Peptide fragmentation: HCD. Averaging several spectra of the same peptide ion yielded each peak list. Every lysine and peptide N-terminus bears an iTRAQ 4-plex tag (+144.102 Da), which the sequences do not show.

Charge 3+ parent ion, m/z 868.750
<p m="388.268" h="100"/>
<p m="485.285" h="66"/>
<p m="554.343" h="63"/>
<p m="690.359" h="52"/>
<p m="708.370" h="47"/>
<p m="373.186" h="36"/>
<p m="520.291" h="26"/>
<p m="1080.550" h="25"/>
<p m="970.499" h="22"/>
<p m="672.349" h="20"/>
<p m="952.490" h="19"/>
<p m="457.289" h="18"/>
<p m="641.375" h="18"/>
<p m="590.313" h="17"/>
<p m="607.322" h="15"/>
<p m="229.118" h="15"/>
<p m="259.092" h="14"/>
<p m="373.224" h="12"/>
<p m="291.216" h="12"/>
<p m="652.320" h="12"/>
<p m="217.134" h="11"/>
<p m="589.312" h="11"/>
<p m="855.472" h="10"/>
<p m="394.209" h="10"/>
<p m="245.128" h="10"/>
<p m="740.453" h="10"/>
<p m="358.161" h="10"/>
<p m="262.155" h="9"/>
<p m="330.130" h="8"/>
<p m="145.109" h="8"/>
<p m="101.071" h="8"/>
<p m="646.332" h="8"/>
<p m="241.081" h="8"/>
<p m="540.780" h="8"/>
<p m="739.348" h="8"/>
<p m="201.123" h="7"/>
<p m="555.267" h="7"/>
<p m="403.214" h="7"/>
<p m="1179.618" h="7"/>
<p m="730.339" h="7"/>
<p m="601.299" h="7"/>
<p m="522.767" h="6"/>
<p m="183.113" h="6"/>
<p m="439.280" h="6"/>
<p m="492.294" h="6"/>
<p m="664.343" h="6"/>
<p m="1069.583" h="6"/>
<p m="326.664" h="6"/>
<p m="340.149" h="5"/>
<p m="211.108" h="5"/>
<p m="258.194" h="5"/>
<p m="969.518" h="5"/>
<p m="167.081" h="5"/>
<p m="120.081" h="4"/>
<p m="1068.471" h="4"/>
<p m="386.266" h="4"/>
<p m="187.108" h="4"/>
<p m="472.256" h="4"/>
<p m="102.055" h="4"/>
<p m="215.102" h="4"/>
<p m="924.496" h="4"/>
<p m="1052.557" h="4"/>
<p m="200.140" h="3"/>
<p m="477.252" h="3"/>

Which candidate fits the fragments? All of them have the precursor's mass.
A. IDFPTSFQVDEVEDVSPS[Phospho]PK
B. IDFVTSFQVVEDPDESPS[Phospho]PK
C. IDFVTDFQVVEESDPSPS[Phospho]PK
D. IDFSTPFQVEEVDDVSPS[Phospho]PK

D, namely IDFSTPFQVEEVDDVSPS[Phospho]PK. Matched b and y ions: 12 for A, 9 for B, 9 for C and 15 for D.

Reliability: 0.99
Assigned peaks: 388.268 (y2); 554.343 (y4-98); 690.359 (b5-18); 708.370 (b5); 373.186 (int(PFQ)); 520.291 (b3); 1080.550 (b8); 970.499 (y8-98); 952.490 (b7); 457.289 (y3-98); 641.375 (y5-98); 607.322 (b4); 229.118 (int(VE)); 259.092 (int(EE)); 373.224 (b2); 291.216 (y1); 652.320 (y4); 217.134 (int(PF-28)); 589.312 (b4-18); 855.472 (y7-98); 245.128 (int(PF)); 358.161 (int(VEE)); 330.130 (int(VDD)); 145.109 (intact tag); 101.071 (immonium Q); 241.081 (int(EE-18)); 739.348 (y5); 201.123 (int(VE-28)); 555.267 (y3); 1179.618 (b9); 730.339 (int(PFQVEE)); 601.299 (int(PFQVE)); 492.294 (a3); 326.664 (y4^2); 340.149 (int(VEE-18)); 211.108 (int(VE-18)); 258.194 (b1); 120.081 (immonium F); 1068.471 (y8); 187.108 (int(VS)); 472.256 (int(PFQV)); 102.055 (immonium E); 215.102 (int(VD)); 924.496 (a7); 1052.557 (a8)